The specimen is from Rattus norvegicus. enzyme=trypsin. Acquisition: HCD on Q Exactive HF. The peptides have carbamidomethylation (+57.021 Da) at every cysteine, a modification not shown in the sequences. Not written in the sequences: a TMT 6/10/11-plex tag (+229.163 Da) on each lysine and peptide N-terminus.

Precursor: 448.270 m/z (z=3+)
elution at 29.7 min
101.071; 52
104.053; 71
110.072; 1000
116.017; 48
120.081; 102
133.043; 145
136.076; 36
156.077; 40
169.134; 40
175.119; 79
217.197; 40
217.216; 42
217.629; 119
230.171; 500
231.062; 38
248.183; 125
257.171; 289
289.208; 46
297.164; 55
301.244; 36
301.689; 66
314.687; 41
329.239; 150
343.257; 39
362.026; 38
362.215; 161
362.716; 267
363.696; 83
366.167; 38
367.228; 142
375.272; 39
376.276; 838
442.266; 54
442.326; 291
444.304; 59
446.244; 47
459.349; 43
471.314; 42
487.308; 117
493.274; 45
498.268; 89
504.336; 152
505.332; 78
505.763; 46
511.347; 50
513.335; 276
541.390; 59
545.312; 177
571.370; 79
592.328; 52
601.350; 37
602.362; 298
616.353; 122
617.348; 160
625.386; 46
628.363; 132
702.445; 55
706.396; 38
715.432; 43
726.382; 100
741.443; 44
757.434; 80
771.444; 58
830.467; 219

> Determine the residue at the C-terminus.
Lysine [K].

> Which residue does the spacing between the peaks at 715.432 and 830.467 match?
Taking the difference yields 115.035, in agreement with aspartate (D), residue mass 115.027.

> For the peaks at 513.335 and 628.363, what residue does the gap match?
With a residue mass of 115.027, aspartate (D) matches the gap of 115.028.

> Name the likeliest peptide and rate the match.
VICLDHK
Reliability: 99%

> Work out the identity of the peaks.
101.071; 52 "?"
104.053; 71 "?"
110.072; 1000 "immonium H"
116.017; 48 "?"
120.081; 102 "?"
133.043; 145 "immonium C(cam)"
136.076; 36 "?"
156.077; 40 "?"
169.134; 40 "?"
175.119; 79 "?"
217.197; 40 "?"
217.216; 42 "?"
217.629; 119 "?"
230.171; 500 "cleaved tag"
231.062; 38 "?"
248.183; 125 "?"
257.171; 289 "y2++"
289.208; 46 "?"
297.164; 55 "?"
301.244; 36 "a1"
301.689; 66 "?"
314.687; 41 "y3++"
329.239; 150 "b1"
343.257; 39 "?"
362.026; 38 "?"
362.215; 161 "?"
362.716; 267 "y4-NH3++"
363.696; 83 "?"
366.167; 38 "?"
367.228; 142 "?"
375.272; 39 "?"
376.276; 838 "y1"
442.266; 54 "parent-H2O+++"
442.326; 291 "b2"
444.304; 59 "?"
446.244; 47 "?"
459.349; 43 "?"
471.314; 42 "?"
487.308; 117 "?"
493.274; 45 "?"
498.268; 89 "?"
504.336; 152 "?"
505.332; 78 "?"
505.763; 46 "?"
511.347; 50 "?"
513.335; 276 "y2"
541.390; 59 "?"
545.312; 177 "?"
571.370; 79 "?"
592.328; 52 "?"
601.350; 37 "?"
602.362; 298 "b3"
616.353; 122 "?"
617.348; 160 "?"
625.386; 46 "?"
628.363; 132 "y3"
702.445; 55 "?"
706.396; 38 "?"
715.432; 43 "b4"
726.382; 100 "?"
741.443; 44 "y4"
757.434; 80 "?"
771.444; 58 "?"
830.467; 219 "b5"

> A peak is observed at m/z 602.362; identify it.
At m/z 602.362: b3, corresponding to the first 3 residues (VIC), charge 1+.